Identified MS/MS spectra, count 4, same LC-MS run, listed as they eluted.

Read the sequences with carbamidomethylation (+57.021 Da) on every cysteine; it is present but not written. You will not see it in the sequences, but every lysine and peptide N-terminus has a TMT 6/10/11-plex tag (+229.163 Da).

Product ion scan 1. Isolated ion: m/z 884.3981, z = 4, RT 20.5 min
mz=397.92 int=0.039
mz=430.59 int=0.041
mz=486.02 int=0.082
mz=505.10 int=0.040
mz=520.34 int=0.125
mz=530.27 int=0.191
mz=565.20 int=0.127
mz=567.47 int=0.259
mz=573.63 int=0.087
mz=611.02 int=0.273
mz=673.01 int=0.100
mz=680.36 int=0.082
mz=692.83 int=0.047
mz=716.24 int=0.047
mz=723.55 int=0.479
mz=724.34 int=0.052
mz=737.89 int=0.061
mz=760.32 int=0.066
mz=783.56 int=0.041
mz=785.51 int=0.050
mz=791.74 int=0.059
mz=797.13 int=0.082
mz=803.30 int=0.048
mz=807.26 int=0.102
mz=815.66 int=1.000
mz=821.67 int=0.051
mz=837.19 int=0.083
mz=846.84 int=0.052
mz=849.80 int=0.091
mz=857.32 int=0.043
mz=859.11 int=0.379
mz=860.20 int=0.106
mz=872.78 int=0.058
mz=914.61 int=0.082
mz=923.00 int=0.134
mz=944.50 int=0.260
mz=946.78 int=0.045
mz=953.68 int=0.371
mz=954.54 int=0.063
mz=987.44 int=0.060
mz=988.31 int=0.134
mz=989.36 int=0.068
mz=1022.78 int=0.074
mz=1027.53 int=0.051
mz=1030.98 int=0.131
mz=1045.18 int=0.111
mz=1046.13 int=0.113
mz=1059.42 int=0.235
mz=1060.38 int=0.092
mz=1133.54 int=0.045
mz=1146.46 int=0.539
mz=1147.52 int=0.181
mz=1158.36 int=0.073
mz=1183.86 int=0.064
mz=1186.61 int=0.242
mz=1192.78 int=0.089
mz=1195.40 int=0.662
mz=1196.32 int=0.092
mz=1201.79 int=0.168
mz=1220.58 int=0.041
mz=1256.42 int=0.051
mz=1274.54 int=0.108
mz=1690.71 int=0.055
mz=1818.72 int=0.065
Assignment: DCPNSGQASPCASEQSPSPQSPQNNCSGK (99%)
Fragment annotation:
mz=397.92 int=0.039 "y(5)(2+)"
mz=430.59 int=0.041 "?"
mz=486.02 int=0.082 "?"
mz=505.10 int=0.040 "b(2)"
mz=520.34 int=0.125 "y(3)"
mz=530.27 int=0.191 "b(8)(2+)"
mz=565.20 int=0.127 "?"
mz=567.47 int=0.259 "y(8)(2+)"
mz=573.63 int=0.087 "?"
mz=611.02 int=0.273 "y(9)(2+)"
mz=673.01 int=0.100 "?"
mz=680.36 int=0.082 "y(4)"
mz=692.83 int=0.047 "?"
mz=716.24 int=0.047 "b(4)"
mz=723.55 int=0.479 "y(11)(2+)"
mz=724.34 int=0.052 "?"
mz=737.89 int=0.061 "?"
mz=760.32 int=0.066 "?"
mz=783.56 int=0.041 "?"
mz=785.51 int=0.050 "?"
mz=791.74 int=0.059 "?"
mz=797.13 int=0.082 "?"
mz=803.30 int=0.048 "b(5)"
mz=807.26 int=0.102 "?"
mz=815.66 int=1.000 "y(13)(2+)"
mz=821.67 int=0.051 "?"
mz=837.19 int=0.083 "?"
mz=846.84 int=0.052 "?"
mz=849.80 int=0.091 "?"
mz=857.32 int=0.043 "?"
mz=859.11 int=0.379 "y(14)(2+)"
mz=860.20 int=0.106 "?"
mz=872.78 int=0.058 "?"
mz=914.61 int=0.082 "?"
mz=923.00 int=0.134 "y(15)(2+)"
mz=944.50 int=0.260 "b(16)-H2O(2+)"
mz=946.78 int=0.045 "?"
mz=953.68 int=0.371 "b(16)(2+)"
mz=954.54 int=0.063 "?"
mz=987.44 int=0.060 "y(16)(2+)"
mz=988.31 int=0.134 "b(7)"
mz=989.36 int=0.068 "b(7)+i"
mz=1022.78 int=0.074 "?"
mz=1027.53 int=0.051 "?"
mz=1030.98 int=0.131 "y(17)(2+)"
mz=1045.18 int=0.111 "b(18)(2+)"
mz=1046.13 int=0.113 "?"
mz=1059.42 int=0.235 "b(8)"
mz=1060.38 int=0.092 "b(8)+i"
mz=1133.54 int=0.045 "y(8)"
mz=1146.46 int=0.539 "b(9) or y(19)(2+)"
mz=1147.52 int=0.181 "?"
mz=1158.36 int=0.073 "?"
mz=1183.86 int=0.064 "?"
mz=1186.61 int=0.242 "?"
mz=1192.78 int=0.089 "?"
mz=1195.40 int=0.662 "y(20)(2+)"
mz=1196.32 int=0.092 "?"
mz=1201.79 int=0.168 "b(21)(2+)"
mz=1220.58 int=0.041 "y(9)"
mz=1256.42 int=0.051 "?"
mz=1274.54 int=0.108 "y(22)(2+)"
mz=1690.71 int=0.055 "b(14)"
mz=1818.72 int=0.065 "b(15)"

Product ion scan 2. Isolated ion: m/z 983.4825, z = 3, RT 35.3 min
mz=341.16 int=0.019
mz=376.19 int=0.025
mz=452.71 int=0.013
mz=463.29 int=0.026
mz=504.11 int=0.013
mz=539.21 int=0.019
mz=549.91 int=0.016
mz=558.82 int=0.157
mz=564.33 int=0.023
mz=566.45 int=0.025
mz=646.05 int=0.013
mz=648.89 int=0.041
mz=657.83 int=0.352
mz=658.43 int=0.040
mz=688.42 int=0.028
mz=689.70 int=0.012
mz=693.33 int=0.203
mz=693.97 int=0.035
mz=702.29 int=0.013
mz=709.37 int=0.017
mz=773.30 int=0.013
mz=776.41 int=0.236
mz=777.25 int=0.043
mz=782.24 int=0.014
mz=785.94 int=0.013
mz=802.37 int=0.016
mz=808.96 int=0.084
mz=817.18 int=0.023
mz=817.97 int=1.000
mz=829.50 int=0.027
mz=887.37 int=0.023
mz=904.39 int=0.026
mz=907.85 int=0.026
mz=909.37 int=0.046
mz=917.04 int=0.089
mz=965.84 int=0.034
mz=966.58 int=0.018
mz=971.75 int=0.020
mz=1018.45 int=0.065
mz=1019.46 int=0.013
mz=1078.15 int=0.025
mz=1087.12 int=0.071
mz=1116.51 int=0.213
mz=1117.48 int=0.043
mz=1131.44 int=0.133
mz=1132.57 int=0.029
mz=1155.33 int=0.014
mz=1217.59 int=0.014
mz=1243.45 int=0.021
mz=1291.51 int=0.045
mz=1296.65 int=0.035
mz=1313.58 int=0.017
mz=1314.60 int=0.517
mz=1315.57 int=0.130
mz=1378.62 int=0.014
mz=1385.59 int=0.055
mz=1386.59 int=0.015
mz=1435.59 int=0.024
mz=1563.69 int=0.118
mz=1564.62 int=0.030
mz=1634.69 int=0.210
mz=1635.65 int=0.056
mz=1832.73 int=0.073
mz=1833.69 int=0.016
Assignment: GATTQNSEICSGQAPTPDQPDTSK (99%)
Fragment annotation:
mz=341.16 int=0.019 "?"
mz=376.19 int=0.025 "y(1)"
mz=452.71 int=0.013 "?"
mz=463.29 int=0.026 "y(2)"
mz=504.11 int=0.013 "?"
mz=539.21 int=0.019 "?"
mz=549.91 int=0.016 "?"
mz=558.82 int=0.157 "y(8)(2+)"
mz=564.33 int=0.023 "y(3)"
mz=566.45 int=0.025 "?"
mz=646.05 int=0.013 "?"
mz=648.89 int=0.041 "?"
mz=657.83 int=0.352 "y(10)(2+)"
mz=658.43 int=0.040 "?"
mz=688.42 int=0.028 "b(5)"
mz=689.70 int=0.012 "?"
mz=693.33 int=0.203 "y(11)(2+)"
mz=693.97 int=0.035 "?"
mz=702.29 int=0.013 "?"
mz=709.37 int=0.017 "?"
mz=773.30 int=0.013 "?"
mz=776.41 int=0.236 "y(5)"
mz=777.25 int=0.043 "y(5)+i"
mz=782.24 int=0.014 "?"
mz=785.94 int=0.013 "?"
mz=802.37 int=0.016 "b(6)"
mz=808.96 int=0.084 "b(14)-H2O(2+)"
mz=817.18 int=0.023 "?"
mz=817.97 int=1.000 "b(14)(2+)"
mz=829.50 int=0.027 "y(14)(2+)"
mz=887.37 int=0.023 "y(6)-NH3"
mz=904.39 int=0.026 "y(6)"
mz=907.85 int=0.026 "b(16)-H2O(2+)"
mz=909.37 int=0.046 "y(15)(2+)"
mz=917.04 int=0.089 "b(16)(2+)"
mz=965.84 int=0.034 "?"
mz=966.58 int=0.018 "?"
mz=971.75 int=0.020 "?"
mz=1018.45 int=0.065 "b(8)"
mz=1019.46 int=0.013 "?"
mz=1078.15 int=0.025 "b(19)-H2O(2+)"
mz=1087.12 int=0.071 "b(19)(2+)"
mz=1116.51 int=0.213 "y(8)"
mz=1117.48 int=0.043 "y(8)+i"
mz=1131.44 int=0.133 "b(9) or y(19)(2+)"
mz=1132.57 int=0.029 "?"
mz=1155.33 int=0.014 "?"
mz=1217.59 int=0.014 "y(9)"
mz=1243.45 int=0.021 "b(22)(2+)"
mz=1291.51 int=0.045 "b(10)"
mz=1296.65 int=0.035 "?"
mz=1313.58 int=0.017 "?"
mz=1314.60 int=0.517 "y(10)"
mz=1315.57 int=0.130 "y(10)+i"
mz=1378.62 int=0.014 "b(11)"
mz=1385.59 int=0.055 "y(11)"
mz=1386.59 int=0.015 "y(11)+i"
mz=1435.59 int=0.024 "b(12)"
mz=1563.69 int=0.118 "b(13)"
mz=1564.62 int=0.030 "b(13)+i"
mz=1634.69 int=0.210 "b(14)"
mz=1635.65 int=0.056 "b(14)+i"
mz=1832.73 int=0.073 "b(16)"
mz=1833.69 int=0.016 "b(16)+i"

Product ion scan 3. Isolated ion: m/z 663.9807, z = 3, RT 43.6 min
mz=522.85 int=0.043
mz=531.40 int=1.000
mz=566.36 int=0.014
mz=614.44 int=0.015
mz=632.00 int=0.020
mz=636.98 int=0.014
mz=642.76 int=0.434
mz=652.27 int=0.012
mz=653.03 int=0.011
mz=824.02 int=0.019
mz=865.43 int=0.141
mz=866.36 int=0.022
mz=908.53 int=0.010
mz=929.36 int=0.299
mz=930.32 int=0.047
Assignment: CM[+15.9949]NYDPNQRPFFR (90%)
Fragment annotation:
mz=522.85 int=0.043 "?"
mz=531.40 int=1.000 "y(8)(2+)"
mz=566.36 int=0.014 "?"
mz=614.44 int=0.015 "?"
mz=632.00 int=0.020 "?"
mz=636.98 int=0.014 "?"
mz=642.76 int=0.434 "?"
mz=652.27 int=0.012 "?"
mz=653.03 int=0.011 "?"
mz=824.02 int=0.019 "?"
mz=865.43 int=0.141 "?"
mz=866.36 int=0.022 "?"
mz=908.53 int=0.010 "?"
mz=929.36 int=0.299 "b(5)"
mz=930.32 int=0.047 "b(5)+i"

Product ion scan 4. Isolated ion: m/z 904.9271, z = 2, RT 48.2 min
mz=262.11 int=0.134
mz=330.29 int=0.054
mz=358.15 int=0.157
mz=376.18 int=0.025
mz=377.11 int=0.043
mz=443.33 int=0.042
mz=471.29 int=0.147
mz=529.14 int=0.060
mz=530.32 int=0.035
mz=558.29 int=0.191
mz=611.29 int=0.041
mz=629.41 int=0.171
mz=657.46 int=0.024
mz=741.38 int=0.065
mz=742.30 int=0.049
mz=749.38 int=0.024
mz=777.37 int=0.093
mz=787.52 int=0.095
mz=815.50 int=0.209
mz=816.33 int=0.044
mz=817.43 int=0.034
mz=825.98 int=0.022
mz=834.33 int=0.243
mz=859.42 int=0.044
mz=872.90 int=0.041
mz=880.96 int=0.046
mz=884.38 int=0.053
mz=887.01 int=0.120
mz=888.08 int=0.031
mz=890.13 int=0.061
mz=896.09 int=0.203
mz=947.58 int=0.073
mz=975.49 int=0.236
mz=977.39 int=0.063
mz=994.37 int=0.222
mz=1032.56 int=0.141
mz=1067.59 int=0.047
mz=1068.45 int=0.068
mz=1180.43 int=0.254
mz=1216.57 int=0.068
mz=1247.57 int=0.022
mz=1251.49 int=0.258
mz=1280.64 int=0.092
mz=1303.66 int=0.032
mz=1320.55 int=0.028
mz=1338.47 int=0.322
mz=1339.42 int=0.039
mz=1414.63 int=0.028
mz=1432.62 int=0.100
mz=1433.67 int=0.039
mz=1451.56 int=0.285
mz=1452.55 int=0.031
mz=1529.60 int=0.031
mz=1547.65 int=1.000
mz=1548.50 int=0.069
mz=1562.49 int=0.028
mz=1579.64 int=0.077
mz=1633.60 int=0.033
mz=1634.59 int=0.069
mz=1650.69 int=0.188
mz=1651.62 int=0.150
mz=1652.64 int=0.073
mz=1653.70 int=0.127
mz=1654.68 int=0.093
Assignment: QLSAWCGPSSEDSR (99%)
Fragment annotation:
mz=262.11 int=0.134 "y(2)"
mz=330.29 int=0.054 "a(1)"
mz=358.15 int=0.157 "b(1)"
mz=376.18 int=0.025 "?"
mz=377.11 int=0.043 "y(3)"
mz=443.33 int=0.042 "a(2)"
mz=471.29 int=0.147 "b(2)"
mz=529.14 int=0.060 "?"
mz=530.32 int=0.035 "?"
mz=558.29 int=0.191 "b(3)"
mz=611.29 int=0.041 "b(4)-H2O"
mz=629.41 int=0.171 "b(4)"
mz=657.46 int=0.024 "?"
mz=741.38 int=0.065 "?"
mz=742.30 int=0.049 "?"
mz=749.38 int=0.024 "?"
mz=777.37 int=0.093 "y(7)"
mz=787.52 int=0.095 "a(5)"
mz=815.50 int=0.209 "b(5)"
mz=816.33 int=0.044 "?"
mz=817.43 int=0.034 "?"
mz=825.98 int=0.022 "?"
mz=834.33 int=0.243 "y(8)"
mz=859.42 int=0.044 "?"
mz=872.90 int=0.041 "?"
mz=880.96 int=0.046 "?"
mz=884.38 int=0.053 "?"
mz=887.01 int=0.120 "?"
mz=888.08 int=0.031 "?"
mz=890.13 int=0.061 "?"
mz=896.09 int=0.203 "prec-H2O(2+)"
mz=947.58 int=0.073 "a(6)"
mz=975.49 int=0.236 "b(6)"
mz=977.39 int=0.063 "y(9)-NH3"
mz=994.37 int=0.222 "y(9)"
mz=1032.56 int=0.141 "b(7)"
mz=1067.59 int=0.047 "?"
mz=1068.45 int=0.068 "?"
mz=1180.43 int=0.254 "y(10)"
mz=1216.57 int=0.068 "b(9)"
mz=1247.57 int=0.022 "?"
mz=1251.49 int=0.258 "y(11)"
mz=1280.64 int=0.092 "?"
mz=1303.66 int=0.032 "b(10)"
mz=1320.55 int=0.028 "y(12)-H2O"
mz=1338.47 int=0.322 "y(12)"
mz=1339.42 int=0.039 "y(12)+i"
mz=1414.63 int=0.028 "b(11)-H2O"
mz=1432.62 int=0.100 "b(11)"
mz=1433.67 int=0.039 "?"
mz=1451.56 int=0.285 "y(13)"
mz=1452.55 int=0.031 "y(13)+i"
mz=1529.60 int=0.031 "b(12)-H2O"
mz=1547.65 int=1.000 "b(12)"
mz=1548.50 int=0.069 "b(12)+i"
mz=1562.49 int=0.028 "?"
mz=1579.64 int=0.077 "?"
mz=1633.60 int=0.033 "?"
mz=1634.59 int=0.069 "b(13)"
mz=1650.69 int=0.188 "?"
mz=1651.62 int=0.150 "?"
mz=1652.64 int=0.073 "?"
mz=1653.70 int=0.127 "?"
mz=1654.68 int=0.093 "?"

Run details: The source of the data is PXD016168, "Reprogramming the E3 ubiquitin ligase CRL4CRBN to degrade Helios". Derived from Homo sapiens. Sample details: run type: fraction series; strain: Jurkat; material: cells; health: T-cell acute lymphoblastic leukemia cell line; time: 4 hours; tmt channels: vehicle (DMSO) x3, ALV1 1 µM, ALV2 1 µM; fraction: 6. Proteins were subjected to digestion with trypsin. Mass spectrometer Orbitrap Fusion Lumos, fragmentation CID. Fragment m/z values are accurate only to about 0.5.